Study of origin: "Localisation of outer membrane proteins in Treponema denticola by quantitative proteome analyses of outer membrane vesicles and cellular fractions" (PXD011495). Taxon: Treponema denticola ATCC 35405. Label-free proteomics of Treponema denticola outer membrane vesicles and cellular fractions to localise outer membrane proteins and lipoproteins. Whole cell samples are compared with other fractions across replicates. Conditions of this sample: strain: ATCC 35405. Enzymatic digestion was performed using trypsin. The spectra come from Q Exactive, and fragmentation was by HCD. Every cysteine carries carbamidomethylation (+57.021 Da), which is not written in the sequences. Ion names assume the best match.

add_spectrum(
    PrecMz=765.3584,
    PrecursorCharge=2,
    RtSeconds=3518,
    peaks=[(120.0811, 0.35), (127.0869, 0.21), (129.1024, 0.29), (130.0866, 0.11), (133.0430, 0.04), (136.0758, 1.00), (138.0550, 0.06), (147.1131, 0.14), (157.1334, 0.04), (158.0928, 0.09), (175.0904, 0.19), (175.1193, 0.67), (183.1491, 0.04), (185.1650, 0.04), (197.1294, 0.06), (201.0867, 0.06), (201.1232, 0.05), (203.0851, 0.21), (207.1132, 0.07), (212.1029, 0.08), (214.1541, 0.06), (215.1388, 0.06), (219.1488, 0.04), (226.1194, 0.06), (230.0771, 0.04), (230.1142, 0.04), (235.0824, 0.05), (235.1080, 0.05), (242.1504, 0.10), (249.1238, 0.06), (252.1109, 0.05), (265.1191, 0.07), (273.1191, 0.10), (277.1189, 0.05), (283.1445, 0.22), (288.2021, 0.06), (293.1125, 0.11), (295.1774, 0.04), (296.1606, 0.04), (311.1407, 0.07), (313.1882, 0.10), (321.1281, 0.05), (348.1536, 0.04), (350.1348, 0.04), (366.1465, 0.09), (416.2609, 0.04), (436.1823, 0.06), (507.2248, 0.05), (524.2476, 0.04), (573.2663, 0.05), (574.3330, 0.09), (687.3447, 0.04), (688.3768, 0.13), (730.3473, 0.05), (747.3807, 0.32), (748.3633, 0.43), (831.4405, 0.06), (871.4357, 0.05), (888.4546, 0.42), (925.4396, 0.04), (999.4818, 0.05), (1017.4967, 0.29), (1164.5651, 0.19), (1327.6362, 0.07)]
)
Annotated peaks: y1 +R at 175.1193, y2 +I at 288.2021, y3 +Q at 416.2609, y5 +GT at 574.3330, y6 +N at 688.3768, y7 +E(me) at 831.4405, y8 +G at 888.4546, y9 +E at 1017.4967, y10 +F at 1164.5651, y11 +Y at 1327.6362, b2 +AM at 203.0851, b3 +Y at 366.1465, y1-NH3 at 158.0928, y8-NH3 at 871.4357, y9-H2O at 999.4818, a2 at 175.0904, int. GE(me) at 201.0867, int. TQ-H2O at 212.1029, int. QI-CO at 214.1541, int. TQ at 230.1142, int. QI at 242.1504, int. FE-CO at 249.1238, int. NGT at 273.1191, int. FE at 277.1189, int. YF-CO at 283.1445, int. YF at 311.1407, Imm-F at 120.0811, Imm-Y at 136.0758
Proposed peptide: AMYFEGE(me)NGTQIR 0.90
Molecular formula: C66H100N18O22S | Calculated mass: 1528.6980 Da | Explained intensity: 62% | Cleavages seen: 10 of 12 | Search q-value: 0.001 | Species: Treponema denticola